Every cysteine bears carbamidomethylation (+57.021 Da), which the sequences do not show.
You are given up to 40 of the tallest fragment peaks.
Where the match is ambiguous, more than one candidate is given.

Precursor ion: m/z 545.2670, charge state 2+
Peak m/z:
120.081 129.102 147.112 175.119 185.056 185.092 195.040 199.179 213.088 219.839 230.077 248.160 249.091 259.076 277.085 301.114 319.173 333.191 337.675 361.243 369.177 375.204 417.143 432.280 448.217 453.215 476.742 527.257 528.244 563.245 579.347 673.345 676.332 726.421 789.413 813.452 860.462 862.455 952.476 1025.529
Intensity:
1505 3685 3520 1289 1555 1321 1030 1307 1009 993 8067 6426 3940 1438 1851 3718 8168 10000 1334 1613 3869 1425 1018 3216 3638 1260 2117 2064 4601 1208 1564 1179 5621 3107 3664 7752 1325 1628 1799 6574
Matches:
#1 M(ox)ESFFAITK (99%)
Modifications: oxidation on M1
Calculated monoisotopic mass: 1088.5212 Da
Mass error: -1.6 ppm
Matched intensity: 34%
Cleavages seen: 7 of 8
Precursor neutral mass: 1088.519 Da
Fragment assignments:
| m/z | ion |
|---|---|
| 120.081 | Imm-F |
| 129.102 | y1-H2O |
| 147.112 | y1 |
| 213.088 | b2-CH4SO |
| 248.160 | y2 |
| 249.091 | a2 |
| 259.076 | b2-H2O |
| 277.085 | b2 |
| 361.243 | y3 |
| 432.280 | y4 |
| 453.215 | internal SFFA |
| 579.347 | y5 |
| 726.421 | y6 |
| 813.452 | y7 |

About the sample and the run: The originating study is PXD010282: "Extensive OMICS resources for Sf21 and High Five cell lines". Species in the dataset: Spodoptera frugiperda and Trichoplusia ni. Proteolysis was carried out with trypsin. Charge deconvolution was applied to those fragments whose charge was readable.